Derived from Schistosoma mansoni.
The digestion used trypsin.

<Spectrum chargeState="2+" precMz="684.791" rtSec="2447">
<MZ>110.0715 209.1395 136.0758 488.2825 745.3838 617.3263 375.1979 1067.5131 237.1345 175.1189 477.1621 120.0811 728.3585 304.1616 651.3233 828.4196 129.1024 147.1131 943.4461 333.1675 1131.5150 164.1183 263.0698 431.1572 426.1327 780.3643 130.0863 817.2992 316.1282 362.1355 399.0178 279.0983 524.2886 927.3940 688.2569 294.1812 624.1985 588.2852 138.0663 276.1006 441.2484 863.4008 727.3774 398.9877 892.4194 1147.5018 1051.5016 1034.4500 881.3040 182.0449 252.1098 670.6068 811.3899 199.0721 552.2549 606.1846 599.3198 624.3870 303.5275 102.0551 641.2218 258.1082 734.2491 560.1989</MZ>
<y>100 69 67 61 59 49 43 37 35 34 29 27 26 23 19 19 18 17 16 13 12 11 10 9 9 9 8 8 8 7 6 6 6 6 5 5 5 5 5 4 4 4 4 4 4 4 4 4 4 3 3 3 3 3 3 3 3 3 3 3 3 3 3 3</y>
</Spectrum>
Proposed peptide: [-17.0265]-QSYDM[+15.9949]QELAER
Estimated probability: 99%
Elemental formula: C56H85N15O23S; Share of listed intensity explained: 52%; Bonds covered: 9 of 10; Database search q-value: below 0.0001; Order not shown by the fragments: Q1-S2
Marked peaks:
y1	175.12
y2	304.16
y3	375.20
y4	488.28
y5	617.33
y6	745.38
y7	892.42
b2	199.07
b3	362.14
b4	477.16
b5	624.20
b7	881.30
y5-H2O	599.32
y6-H2O	727.38
y6-NH3	728.36
y7-CH4SO	828.42
y8-CH4SO	943.45
b2-NH3	182.04
b5-CH4SO	560.20
b5-H2O	606.18
b6-CH4SO	688.26
b6-H2O	734.25
b7-CH4SO	817.30
internal-QE	258.11
internal-DM[+15.9949]	263.07
internal-M[+15.9949]Q	276.10
internal-YD	279.10
internal-YDM[+15.9949]	426.13
immonium E	102.06
immonium Y	136.08
Another precursor seems to contribute: HVNSNVEM[+15.9949]FFK [z=2] - y1 147.11, b2 237.13, y2 294.18, y3 441.25, b5 552.25, y4 588.29, b6 651.32, b7 780.36, b8 927.39, y9 1131.52